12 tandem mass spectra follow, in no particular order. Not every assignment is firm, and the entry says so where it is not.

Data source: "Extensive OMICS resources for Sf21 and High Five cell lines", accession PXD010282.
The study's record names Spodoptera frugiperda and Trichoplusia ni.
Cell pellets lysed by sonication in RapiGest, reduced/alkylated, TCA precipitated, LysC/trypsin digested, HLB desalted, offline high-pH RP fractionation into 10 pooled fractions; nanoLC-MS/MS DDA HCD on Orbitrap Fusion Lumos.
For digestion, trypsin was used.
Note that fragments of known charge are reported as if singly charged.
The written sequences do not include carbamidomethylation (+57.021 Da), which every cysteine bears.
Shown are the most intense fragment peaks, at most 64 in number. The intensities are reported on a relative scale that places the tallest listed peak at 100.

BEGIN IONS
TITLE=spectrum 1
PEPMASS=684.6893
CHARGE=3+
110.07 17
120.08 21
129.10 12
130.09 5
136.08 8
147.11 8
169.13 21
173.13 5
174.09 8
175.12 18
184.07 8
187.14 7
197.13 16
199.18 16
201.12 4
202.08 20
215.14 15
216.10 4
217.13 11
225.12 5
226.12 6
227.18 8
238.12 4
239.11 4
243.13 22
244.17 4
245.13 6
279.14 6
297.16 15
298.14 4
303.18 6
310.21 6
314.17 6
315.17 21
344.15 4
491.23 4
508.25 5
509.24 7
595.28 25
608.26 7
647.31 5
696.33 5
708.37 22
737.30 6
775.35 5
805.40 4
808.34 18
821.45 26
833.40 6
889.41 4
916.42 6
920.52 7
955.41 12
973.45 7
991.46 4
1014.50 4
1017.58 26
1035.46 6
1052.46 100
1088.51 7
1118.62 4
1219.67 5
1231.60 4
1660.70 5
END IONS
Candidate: [Formyl]-TIAGSHTHTTPVLLSFGER
Conf.: 90%
Other candidates: n/a
Error: +1.2 ppm | Share of listed intensity explained: 35% | Bonds covered: 11 of 18
Ion assignments: [(175.12, "y1"), (508.25, "y4"), (708.37, "y6"), (821.45, "y7"), (920.52, "y8"), (1118.62, "y10"), (1219.67, "y11"), (243.13, "b2"), (314.17, "b3"), (595.28, "b6"), (696.33, "b7"), (833.40, "b8"), (1231.60, "b12"), (344.15, "y3-NH3"), (491.23, "y4-NH3"), (225.12, "b2-H2O"), (916.42, "b9-H2O"), (509.24, "b10-H2O^2"), (215.14, "a2"), (805.40, "a8"), (216.10, "internal AGS"), (310.21, "internal PVL"), (110.07, "immonium H"), (120.08, "immonium F")]

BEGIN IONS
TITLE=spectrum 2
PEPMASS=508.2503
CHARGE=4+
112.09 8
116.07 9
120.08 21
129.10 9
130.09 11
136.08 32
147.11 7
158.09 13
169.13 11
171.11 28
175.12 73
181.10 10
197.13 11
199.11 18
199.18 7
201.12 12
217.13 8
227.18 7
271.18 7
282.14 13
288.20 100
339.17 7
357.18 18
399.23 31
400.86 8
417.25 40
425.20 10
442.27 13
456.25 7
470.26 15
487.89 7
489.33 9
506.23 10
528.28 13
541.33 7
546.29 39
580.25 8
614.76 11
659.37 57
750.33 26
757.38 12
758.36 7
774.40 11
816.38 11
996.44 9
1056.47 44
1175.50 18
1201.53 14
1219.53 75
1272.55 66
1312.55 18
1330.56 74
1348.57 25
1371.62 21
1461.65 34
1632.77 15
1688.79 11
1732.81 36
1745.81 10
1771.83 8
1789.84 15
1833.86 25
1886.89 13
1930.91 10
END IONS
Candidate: no reliable match

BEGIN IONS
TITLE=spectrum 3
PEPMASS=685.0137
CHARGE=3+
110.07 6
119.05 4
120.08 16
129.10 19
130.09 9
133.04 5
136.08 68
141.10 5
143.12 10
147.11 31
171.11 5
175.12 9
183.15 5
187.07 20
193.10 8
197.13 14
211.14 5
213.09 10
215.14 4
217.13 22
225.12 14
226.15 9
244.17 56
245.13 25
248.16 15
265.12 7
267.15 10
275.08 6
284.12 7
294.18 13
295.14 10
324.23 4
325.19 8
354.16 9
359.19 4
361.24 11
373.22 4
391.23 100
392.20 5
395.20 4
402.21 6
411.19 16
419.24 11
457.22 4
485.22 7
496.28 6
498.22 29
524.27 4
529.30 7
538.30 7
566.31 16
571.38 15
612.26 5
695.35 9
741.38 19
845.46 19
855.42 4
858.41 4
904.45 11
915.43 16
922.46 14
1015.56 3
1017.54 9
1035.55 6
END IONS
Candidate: IGIIEHDGSIYNPDGIDPK
Conf.: 99%
Other candidates: n/a
Error: +1.4 ppm | Share of listed intensity explained: 37% | Bonds covered: 9 of 18 | Protein's organism: Spodoptera frugiperda | Specificity: one end was not made by the enzyme
Ion assignments: [(147.11, "y1"), (244.17, "y2"), (359.19, "y3"), (529.30, "y5"), (741.38, "y7"), (855.42, "y8"), (171.11, "b2"), (922.46, "b9"), (1035.55, "b10"), (129.10, "y1-H2O"), (130.09, "y1-NH3"), (226.15, "y2-H2O"), (904.45, "b9-H2O"), (1017.54, "b10-H2O"), (143.12, "a2"), (498.22, "internal PDGID"), (110.07, "immonium H"), (136.08, "immonium Y")]

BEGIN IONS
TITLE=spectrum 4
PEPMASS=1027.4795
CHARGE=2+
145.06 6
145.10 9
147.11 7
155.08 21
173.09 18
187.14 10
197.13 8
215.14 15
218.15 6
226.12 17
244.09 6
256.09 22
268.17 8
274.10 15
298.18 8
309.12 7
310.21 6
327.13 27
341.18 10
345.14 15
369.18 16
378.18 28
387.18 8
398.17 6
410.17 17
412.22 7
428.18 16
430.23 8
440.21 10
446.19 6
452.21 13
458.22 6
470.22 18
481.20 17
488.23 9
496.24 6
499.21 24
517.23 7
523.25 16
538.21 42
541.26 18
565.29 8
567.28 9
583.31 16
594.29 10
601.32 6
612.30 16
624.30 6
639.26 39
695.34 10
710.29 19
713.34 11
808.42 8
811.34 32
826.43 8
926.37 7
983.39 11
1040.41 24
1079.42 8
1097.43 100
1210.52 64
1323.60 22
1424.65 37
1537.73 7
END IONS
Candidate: ATAN[Deamidated]GTITIIGGGDTATCCAK
Conf.: 95%
Other candidates: n/a
Error: -0.6 ppm | Share of listed intensity explained: 68% | Bonds covered: 16 of 20 | Protein's organism: Spodoptera frugiperda
Ion assignments: [(147.11, "y1"), (218.15, "y2"), (378.18, "y3"), (538.21, "y4"), (639.26, "y5"), (710.29, "y6"), (811.34, "y7"), (926.37, "y8"), (983.39, "y9"), (1040.41, "y10"), (1097.43, "y11"), (1210.52, "y12"), (1323.60, "y13"), (1424.65, "y14"), (1537.73, "y15"), (173.09, "b2"), (517.23, "b6"), (1079.42, "y11-H2O"), (155.08, "b2-H2O"), (226.12, "b3-H2O"), (398.17, "b5-H2O"), (499.21, "b6-H2O"), (612.30, "b7-H2O"), (713.34, "b8-H2O"), (826.43, "b9-H2O"), (145.10, "a2"), (187.14, "internal TI-CO"), (197.13, "internal TI-H2O"), (215.14, "internal TI"), (244.09, "internal AN[Deamidated]G"), (256.09, "internal N[Deamidated]GT-H2O"), (274.10, "internal N[Deamidated]GT"), (345.14, "internal TAN[Deamidated]G"), (387.18, "internal N[Deamidated]GTI")]

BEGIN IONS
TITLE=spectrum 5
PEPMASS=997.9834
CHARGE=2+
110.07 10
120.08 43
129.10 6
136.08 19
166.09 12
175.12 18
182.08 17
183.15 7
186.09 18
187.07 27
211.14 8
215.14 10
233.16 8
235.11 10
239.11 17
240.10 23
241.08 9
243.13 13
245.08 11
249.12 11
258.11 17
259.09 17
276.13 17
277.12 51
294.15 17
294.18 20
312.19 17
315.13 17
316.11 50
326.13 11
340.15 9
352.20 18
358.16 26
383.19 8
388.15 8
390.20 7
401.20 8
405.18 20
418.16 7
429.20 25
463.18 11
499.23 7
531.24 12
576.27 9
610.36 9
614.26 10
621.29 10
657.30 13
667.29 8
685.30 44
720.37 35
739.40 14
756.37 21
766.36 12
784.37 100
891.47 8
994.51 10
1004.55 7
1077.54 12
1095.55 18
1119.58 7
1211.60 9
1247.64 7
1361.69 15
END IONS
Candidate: THLM[Oxidation]DAVPLTLGQEFSGY
Conf.: 99%
Other candidates: n/a
Error: +3.4 ppm | Share of listed intensity explained: 49% | Bonds covered: 10 of 17 | Specificity: one end was not made by the enzyme
Ion assignments: [(182.08, "y1"), (326.13, "y3"), (1211.60, "y11"), (239.11, "b2"), (352.20, "b3"), (499.23, "b4"), (614.26, "b5"), (685.30, "b6"), (784.37, "b7"), (994.51, "b9"), (1095.55, "b10"), (667.29, "b6-H2O"), (720.37, "b7-CH4SO"), (766.36, "b7-H2O"), (1077.54, "b10-H2O"), (1247.64, "b12-H2O"), (657.30, "a6"), (756.37, "a7"), (294.18, "internal PLT-H2O"), (312.19, "internal PLT"), (315.13, "internal GQE"), (383.19, "internal DAVP"), (405.18, "internal QEF"), (610.36, "internal PLTLGQ"), (110.07, "immonium H"), (120.08, "immonium F"), (136.08, "immonium Y")]

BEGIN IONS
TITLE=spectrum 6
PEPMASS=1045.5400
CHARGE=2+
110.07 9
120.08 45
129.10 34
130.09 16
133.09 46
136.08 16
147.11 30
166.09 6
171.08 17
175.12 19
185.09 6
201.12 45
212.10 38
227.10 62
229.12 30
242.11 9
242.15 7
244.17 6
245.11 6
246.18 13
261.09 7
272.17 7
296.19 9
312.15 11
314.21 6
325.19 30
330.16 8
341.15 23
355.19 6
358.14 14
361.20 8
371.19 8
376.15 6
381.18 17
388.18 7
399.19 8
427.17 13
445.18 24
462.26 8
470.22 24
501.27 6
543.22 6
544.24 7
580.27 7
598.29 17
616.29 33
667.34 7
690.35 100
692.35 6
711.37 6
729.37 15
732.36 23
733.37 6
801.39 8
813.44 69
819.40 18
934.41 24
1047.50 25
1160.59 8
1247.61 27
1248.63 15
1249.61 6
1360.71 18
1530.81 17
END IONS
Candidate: N[Deamidated]ITSAAGIISLLDEPMSEVK selected as M+1
Conf.: 90%
Other candidates: n/a
Share of listed intensity explained: 57% | Bonds covered: 14 of 19 | Protein's organism: Spodoptera frugiperda
Ion assignments: [(147.11, "y1"), (246.18, "y2"), (462.26, "y4"), (690.35, "y6"), (819.40, "y7"), (934.41, "y8"), (1047.50, "y9"), (1160.59, "y10"), (1247.61, "y11"), (1360.71, "y12"), (1530.81, "y14"), (229.12, "b2"), (330.16, "b3"), (616.29, "b7"), (729.37, "b8"), (129.10, "y1-H2O"), (130.09, "y1-NH3"), (801.39, "y7-H2O"), (312.15, "b3-H2O"), (399.19, "b4-H2O"), (470.22, "b5-H2O"), (598.29, "b7-H2O"), (711.37, "b8-H2O"), (201.12, "a2"), (227.10, "internal EP"), (242.15, "internal AGI"), (296.19, "internal IIS-H2O"), (314.21, "internal IIS"), (358.14, "internal EPM"), (445.18, "internal EPMS"), (544.24, "internal PMSEV")]

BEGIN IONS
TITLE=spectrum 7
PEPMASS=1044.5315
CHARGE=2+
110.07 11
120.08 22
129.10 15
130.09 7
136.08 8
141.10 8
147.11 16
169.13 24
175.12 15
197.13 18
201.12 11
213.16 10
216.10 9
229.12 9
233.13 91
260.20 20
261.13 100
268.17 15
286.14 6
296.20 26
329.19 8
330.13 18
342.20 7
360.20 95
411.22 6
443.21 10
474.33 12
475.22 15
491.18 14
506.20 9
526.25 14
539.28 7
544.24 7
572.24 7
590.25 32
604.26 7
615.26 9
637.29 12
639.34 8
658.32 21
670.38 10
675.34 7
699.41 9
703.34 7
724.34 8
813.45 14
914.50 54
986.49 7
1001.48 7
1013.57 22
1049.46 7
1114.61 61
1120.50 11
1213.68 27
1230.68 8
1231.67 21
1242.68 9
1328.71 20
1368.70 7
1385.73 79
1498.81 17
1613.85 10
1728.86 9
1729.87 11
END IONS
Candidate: M[Oxidation]LVDDIGDVTVTND[Dehydrated]GATILK
Conf.: 85%
Other candidates: n/a
Error: +1.3 ppm | Share of listed intensity explained: 75% | Bonds covered: 15 of 19
Ion assignments: [(147.11, "y1"), (260.20, "y2"), (474.33, "y4"), (699.41, "y7"), (813.45, "y8"), (914.50, "y9"), (1013.57, "y10"), (1114.61, "y11"), (1213.68, "y12"), (1328.71, "y13"), (1385.73, "y14"), (1498.81, "y15"), (1613.85, "y16"), (1728.86, "y17"), (261.13, "b2"), (360.20, "b3"), (475.22, "b4"), (590.25, "b5"), (703.34, "b6"), (129.10, "y1-H2O"), (130.09, "y1-NH3"), (1368.70, "y14-NH3"), (197.13, "b2-CH4SO"), (296.20, "b3-CH4SO"), (411.22, "b4-CH4SO"), (526.25, "b5-CH4SO"), (572.24, "b5-H2O"), (639.34, "b6-CH4SO"), (233.13, "a2"), (675.34, "a6"), (201.12, "internal VT"), (213.16, "internal LV"), (216.10, "internal TN"), (229.12, "internal DI"), (286.14, "internal DIG"), (330.13, "internal VDD"), (1729.87, "y17 isotope")]

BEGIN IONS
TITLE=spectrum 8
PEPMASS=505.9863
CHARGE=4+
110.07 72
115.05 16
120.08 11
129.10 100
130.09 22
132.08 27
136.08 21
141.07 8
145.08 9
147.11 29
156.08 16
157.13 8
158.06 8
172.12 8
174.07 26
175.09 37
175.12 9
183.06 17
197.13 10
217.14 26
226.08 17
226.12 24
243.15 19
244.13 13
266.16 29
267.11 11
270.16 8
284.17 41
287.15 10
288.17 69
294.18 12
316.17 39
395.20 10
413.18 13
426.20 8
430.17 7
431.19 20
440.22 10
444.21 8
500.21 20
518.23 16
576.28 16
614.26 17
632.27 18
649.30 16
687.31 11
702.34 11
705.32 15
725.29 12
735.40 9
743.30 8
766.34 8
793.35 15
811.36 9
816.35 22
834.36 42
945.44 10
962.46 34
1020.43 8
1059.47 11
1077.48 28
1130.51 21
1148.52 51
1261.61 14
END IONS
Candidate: W[Oxidation]LDSNQLADKEEYEHK
Conf.: 75%
Other candidates: n/a
Ion assignments: [(147.11, "y1"), (284.17, "y2"), (576.28, "y4"), (705.32, "y5"), (834.36, "y6"), (962.46, "y7"), (1077.48, "y8"), (1148.52, "y9"), (1261.61, "y10"), (316.17, "b2"), (431.19, "b3"), (518.23, "b4"), (632.27, "b5"), (1059.47, "b9"), (129.10, "y1-H2O"), (130.09, "y1-NH3"), (266.16, "y2-H2O"), (395.20, "y3-H2O"), (687.31, "y5-H2O"), (816.35, "y6-H2O"), (945.44, "y7-NH3"), (1130.51, "y9-H2O"), (500.21, "b4-H2O"), (614.26, "b5-H2O"), (743.30, "b6-NH3"), (175.09, "a1"), (288.17, "a2"), (244.13, "internal DK"), (267.11, "internal EH"), (430.17, "internal YEH"), (444.21, "internal ADKE"), (110.07, "immonium H"), (136.08, "immonium Y")]

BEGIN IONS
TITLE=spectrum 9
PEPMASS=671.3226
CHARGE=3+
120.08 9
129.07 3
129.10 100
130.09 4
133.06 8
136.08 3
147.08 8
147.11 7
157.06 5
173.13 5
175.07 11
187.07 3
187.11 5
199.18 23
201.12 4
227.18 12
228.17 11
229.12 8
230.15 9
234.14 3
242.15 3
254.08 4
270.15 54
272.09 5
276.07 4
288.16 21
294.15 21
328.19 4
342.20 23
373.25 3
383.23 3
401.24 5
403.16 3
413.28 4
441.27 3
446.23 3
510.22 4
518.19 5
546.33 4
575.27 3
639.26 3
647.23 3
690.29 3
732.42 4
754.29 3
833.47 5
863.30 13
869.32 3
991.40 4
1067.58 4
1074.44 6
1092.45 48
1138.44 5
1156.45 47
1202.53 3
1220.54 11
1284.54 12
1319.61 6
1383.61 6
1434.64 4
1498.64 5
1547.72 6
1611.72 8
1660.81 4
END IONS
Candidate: SSIILDVKPW[Trp->Kynurenin]DDETDM[Oxidation]K
Conf.: 55%
Other candidates: SSILLDVKPW[Trp->Kynurenin]DDETDM[Oxidation]K (30%)
I/L variants: identical fragment masses.
Ion assignments, taking the likeliest candidate: [(147.11, "y1"), (294.15, "y2"), (510.22, "y4"), (639.26, "y5"), (754.29, "y6"), (869.32, "y7"), (1156.45, "y9"), (1284.54, "y10"), (1383.61, "y11"), (1498.64, "y12"), (1611.72, "y13"), (175.07, "b2"), (288.16, "b3"), (401.24, "b4"), (129.10, "y1-H2O"), (130.09, "y1-NH3"), (230.15, "y2-CH4SO"), (446.23, "y4-CH4SO"), (575.27, "y5-CH4SO"), (690.29, "y6-CH4SO"), (1092.45, "y9-CH4SO"), (1138.44, "y9-H2O"), (1220.54, "y10-CH4SO"), (1319.61, "y11-CH4SO"), (1434.64, "y12-CH4SO"), (1547.72, "y13-CH4SO"), (1660.81, "y14-CH4SO"), (157.06, "b2-H2O"), (270.15, "b3-H2O"), (383.23, "b4-H2O"), (147.08, "a2"), (373.25, "a4"), (328.19, "internal LDV"), (342.20, "internal ILD"), (403.16, "internal PW[Trp->Kynurenin]D"), (441.27, "internal ILDV"), (518.19, "internal PW[Trp->Kynurenin]DD")]

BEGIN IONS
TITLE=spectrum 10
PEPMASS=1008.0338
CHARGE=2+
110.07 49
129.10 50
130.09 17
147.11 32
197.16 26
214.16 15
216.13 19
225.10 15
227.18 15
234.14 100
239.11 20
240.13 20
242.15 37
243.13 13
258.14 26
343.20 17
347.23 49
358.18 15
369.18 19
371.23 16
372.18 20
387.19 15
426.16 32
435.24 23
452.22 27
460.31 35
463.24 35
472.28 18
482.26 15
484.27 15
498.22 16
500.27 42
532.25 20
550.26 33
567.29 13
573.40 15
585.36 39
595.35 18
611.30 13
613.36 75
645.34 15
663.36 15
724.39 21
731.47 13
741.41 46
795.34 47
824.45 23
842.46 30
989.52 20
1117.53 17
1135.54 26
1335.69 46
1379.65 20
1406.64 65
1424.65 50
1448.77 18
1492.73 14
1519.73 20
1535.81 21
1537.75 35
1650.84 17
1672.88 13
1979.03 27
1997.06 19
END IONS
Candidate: QLTHSLGGGTGSGMGTLLISK
Conf.: 60%
Other candidates: QLTHSLGGGTGSGMGTLLLSK (35%)
I/L variants: identical fragment masses.
Ion assignments, taking the likeliest candidate: [(147.11, "y1"), (234.14, "y2"), (347.23, "y3"), (460.31, "y4"), (573.40, "y5"), (731.47, "y7"), (1335.69, "y15"), (1448.77, "y16"), (1535.81, "y17"), (1672.88, "y18"), (242.15, "b2"), (343.20, "b3"), (567.29, "b5"), (129.10, "y1-H2O"), (130.09, "y1-NH3"), (216.13, "y2-H2O"), (550.26, "b5-NH3"), (1135.54, "b13-H2O"), (1424.65, "b16-H2O"), (1537.75, "b17-H2O"), (1650.84, "b18-H2O"), (214.16, "a2"), (225.10, "internal HS"), (227.18, "internal LL"), (239.11, "internal TH"), (240.13, "internal SLG-H2O"), (258.14, "internal SLG"), (110.07, "immonium H")]

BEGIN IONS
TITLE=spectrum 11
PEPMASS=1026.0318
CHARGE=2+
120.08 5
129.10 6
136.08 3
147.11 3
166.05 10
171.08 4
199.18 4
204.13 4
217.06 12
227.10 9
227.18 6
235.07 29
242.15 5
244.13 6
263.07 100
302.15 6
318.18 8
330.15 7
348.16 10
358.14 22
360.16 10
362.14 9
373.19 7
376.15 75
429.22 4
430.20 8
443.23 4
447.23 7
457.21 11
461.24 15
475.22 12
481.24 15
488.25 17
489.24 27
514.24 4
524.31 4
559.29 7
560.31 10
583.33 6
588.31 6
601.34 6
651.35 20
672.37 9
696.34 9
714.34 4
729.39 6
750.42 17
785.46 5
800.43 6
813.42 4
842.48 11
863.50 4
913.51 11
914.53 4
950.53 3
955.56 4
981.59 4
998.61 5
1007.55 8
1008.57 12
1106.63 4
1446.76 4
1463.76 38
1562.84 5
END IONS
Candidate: N[Deamidated]M[Oxidation]IIVPEMVGSIVGIYNGK
Conf.: 99%
Other candidates: n/a
Error: +0.6 ppm | Share of listed intensity explained: 65% | Bonds covered: 13 of 18 | Protein's organism: Spodoptera frugiperda
Ion assignments: [(147.11, "y1"), (204.13, "y2"), (318.18, "y3"), (481.24, "y4"), (651.35, "y6"), (750.42, "y7"), (863.50, "y8"), (950.53, "y9"), (1007.55, "y10"), (1463.76, "y14"), (263.07, "b2"), (376.15, "b3"), (489.24, "b4"), (588.31, "b5"), (129.10, "y1-H2O"), (358.14, "b3-H2O"), (524.31, "b5-CH4SO"), (235.07, "a2"), (348.16, "a3"), (461.24, "a4"), (560.31, "a5"), (199.18, "internal II-CO"), (227.10, "internal PE"), (227.18, "internal II"), (244.13, "internal VGS"), (457.21, "internal VPEM"), (514.24, "internal PEMVG"), (136.08, "immonium Y")]

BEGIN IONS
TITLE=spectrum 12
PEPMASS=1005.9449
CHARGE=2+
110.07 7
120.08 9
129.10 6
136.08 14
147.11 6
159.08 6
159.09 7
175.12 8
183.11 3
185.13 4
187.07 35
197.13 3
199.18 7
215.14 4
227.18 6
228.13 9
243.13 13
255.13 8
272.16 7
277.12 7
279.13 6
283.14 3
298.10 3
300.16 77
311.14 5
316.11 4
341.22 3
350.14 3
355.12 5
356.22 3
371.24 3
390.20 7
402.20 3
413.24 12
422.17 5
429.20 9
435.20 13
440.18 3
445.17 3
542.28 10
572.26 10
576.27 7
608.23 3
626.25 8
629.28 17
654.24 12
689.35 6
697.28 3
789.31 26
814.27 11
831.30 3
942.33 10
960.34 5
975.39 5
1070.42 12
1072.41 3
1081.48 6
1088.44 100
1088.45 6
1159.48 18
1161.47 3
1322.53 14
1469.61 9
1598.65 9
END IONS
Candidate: DALIEFYAP[Oxidation]WCGHCQK
Conf.: 60%
Other candidates: DALIEFYAPW[Oxidation]CGHCQK (15%)
The fragments leave the site open.
Ion assignments, taking the likeliest candidate: [(147.11, "y1"), (435.20, "y3"), (572.26, "y4"), (629.28, "y5"), (789.31, "y6"), (975.39, "y7"), (1088.44, "y8"), (1159.48, "y9"), (1322.53, "y10"), (1469.61, "y11"), (1598.65, "y12"), (187.07, "b2"), (300.16, "b3"), (413.24, "b4"), (542.28, "b5"), (689.35, "b6"), (129.10, "y1-H2O"), (159.08, "a2"), (272.16, "a3"), (185.13, "internal AL"), (199.18, "internal LI-CO"), (215.14, "internal IE-CO"), (227.18, "internal LI"), (243.13, "internal IE"), (277.12, "internal EF"), (283.14, "internal FY-CO"), (298.10, "internal HC"), (311.14, "internal FY"), (355.12, "internal CGH"), (390.20, "internal IEF"), (422.17, "internal EFY-H2O"), (440.18, "internal EFY"), (654.24, "internal P[Oxidation]WCGH"), (814.27, "internal P[Oxidation]WCGHC"), (110.07, "immonium H"), (120.08, "immonium F"), (136.08, "immonium Y"), (159.09, "immonium W")]